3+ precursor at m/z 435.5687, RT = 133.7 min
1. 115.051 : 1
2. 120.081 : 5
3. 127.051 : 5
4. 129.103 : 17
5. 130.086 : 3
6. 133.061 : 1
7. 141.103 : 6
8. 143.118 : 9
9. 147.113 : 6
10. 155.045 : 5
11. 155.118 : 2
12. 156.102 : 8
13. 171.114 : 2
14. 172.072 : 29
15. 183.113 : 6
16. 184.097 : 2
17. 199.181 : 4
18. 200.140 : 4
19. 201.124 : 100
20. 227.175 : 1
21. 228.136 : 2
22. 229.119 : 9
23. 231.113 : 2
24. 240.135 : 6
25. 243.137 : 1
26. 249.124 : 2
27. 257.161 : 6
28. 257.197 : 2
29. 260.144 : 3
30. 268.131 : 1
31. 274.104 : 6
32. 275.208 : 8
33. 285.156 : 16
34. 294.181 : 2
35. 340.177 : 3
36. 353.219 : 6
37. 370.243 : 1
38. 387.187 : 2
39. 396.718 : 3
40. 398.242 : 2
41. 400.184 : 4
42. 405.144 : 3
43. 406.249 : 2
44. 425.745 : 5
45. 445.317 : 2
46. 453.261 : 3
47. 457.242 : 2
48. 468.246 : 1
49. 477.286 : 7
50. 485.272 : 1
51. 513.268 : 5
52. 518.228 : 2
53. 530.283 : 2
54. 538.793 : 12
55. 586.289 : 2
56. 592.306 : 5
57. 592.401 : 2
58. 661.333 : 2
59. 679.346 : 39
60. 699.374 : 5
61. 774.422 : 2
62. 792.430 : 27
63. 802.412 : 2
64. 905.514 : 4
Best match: DIGNIISDAMKK, 99%
Mods: none
Chemical formula: C55H97N15O19S
Calculated mass: 1303.6806 Da
Error: +2.8 ppm
Matched intensity: 78%
Backbone bonds with an ion: 8 of 11
Protein match: 60 kDa heat shock protein, mitochondrial (Hspd1, P63038)
Precursor neutral mass: 1303.684 Da
Explained peaks: a2 201.12 | y6 679.35 | internal GN 172.07 | y7 792.43 | y1-H2O 129.10 | internal IGN 285.16 | y10^2 538.79 | b2 229.12 | internal IG-CO 143.12 | y2 275.21 | y4 477.29 | internal SDA 274.10 | y1 147.11 | b5 513.27 | b4 400.18 | internal II-CO 199.18 | y8 905.51 | internal NI-CO 200.14 | y8^2 453.26 | y1-NH3 130.09 | y6^2 340.18 | internal MK 260.14 | internal SDAM 405.14 | y7^2 396.72 | y3 406.25 | y10-NH3^2 530.28 | y7-H2O 774.42 | internal NI 228.14 | internal ISDA 387.19 | internal IG 171.11 | y2-H2O 257.20 | internal IGNI 398.24 | y6-H2O 661.33 | a5 485.27 | internal II 227.18 | b3-H2O 268.13

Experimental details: The origin of the sample is Mus musculus. Conditions of this sample: material: primary hepatocytes; genotype: liver-specific Cluh knockout. Enzyme: trypsin. Mass spectrometer Q Exactive, fragmentation HCD.